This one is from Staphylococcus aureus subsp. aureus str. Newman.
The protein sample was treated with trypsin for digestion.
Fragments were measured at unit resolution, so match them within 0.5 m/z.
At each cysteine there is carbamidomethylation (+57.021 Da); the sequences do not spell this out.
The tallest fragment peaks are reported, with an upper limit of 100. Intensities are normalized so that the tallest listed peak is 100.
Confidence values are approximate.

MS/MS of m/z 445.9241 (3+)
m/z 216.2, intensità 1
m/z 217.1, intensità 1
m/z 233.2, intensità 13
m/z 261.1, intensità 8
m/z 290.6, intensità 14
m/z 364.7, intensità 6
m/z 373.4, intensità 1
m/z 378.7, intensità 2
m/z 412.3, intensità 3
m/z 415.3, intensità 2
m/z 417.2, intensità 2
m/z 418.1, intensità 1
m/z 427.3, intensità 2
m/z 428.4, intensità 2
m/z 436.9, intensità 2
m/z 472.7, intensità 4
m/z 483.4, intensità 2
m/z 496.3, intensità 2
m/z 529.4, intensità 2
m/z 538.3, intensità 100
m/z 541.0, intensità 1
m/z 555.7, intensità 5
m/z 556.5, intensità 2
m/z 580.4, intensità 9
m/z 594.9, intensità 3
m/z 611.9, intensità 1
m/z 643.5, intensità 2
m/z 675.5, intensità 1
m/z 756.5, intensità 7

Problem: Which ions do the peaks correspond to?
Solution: 412.3 is y3 +VQR[Label:13C(6)15N(4)] | 580.4 is y5 +PA | 290.6 is y5^2 | 472.7 is y8^2 +DK[Label:13C(6)15N(2)]I | 538.3 is y9^2 +M | 594.9 is y10^2 +I | 261.1 is b2 +FI | 643.5 is b5 +MDK[Label:13C(6)15N(2)] | 756.5 is b6 +I | 427.3 is b7^2 +P | 233.2 is a2

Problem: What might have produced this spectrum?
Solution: FIMDK[Label:13C(6)15N(2)]IPAVQR[Label:13C(6)15N(4)] - 99%

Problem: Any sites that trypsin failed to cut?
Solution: No site was missed.